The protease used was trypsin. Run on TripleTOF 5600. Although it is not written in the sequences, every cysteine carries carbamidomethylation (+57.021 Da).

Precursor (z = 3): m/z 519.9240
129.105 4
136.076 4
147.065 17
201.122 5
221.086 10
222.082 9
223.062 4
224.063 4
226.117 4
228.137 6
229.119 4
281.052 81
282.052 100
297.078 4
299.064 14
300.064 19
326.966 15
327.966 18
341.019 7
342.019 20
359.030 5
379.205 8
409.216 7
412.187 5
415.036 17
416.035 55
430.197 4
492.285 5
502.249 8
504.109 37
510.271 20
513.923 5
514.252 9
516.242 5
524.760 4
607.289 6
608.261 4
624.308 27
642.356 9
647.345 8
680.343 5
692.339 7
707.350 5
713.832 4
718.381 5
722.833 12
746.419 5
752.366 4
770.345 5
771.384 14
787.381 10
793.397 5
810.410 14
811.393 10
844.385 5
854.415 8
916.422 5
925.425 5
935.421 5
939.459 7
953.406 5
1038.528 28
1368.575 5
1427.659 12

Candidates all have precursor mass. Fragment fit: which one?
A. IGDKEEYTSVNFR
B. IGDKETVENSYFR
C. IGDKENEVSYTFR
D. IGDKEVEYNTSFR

It is D, IGDKEVEYNTSFR. The number of matched b and y ions is 1 for A, 1 for B, 1 for C and 9 for D.

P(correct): 99%
Assigned peaks: 136.08 immonium Y; 409.22 y3; 430.20 GDKE internal; 510.27 y4; 513.92 prec-H2O+++; 514.25 prec-NH3+++; 516.24 b9-NH3++; 524.76 b9++; 607.29 y5-NH3; 624.31 y5; 642.36 b6; 692.34 b12++; 713.83 y12-H2O++; 722.83 y12++; 770.35 y6-NH3; 771.38 b7; 787.38 y6; 916.42 y7; 1427.66 y12-NH3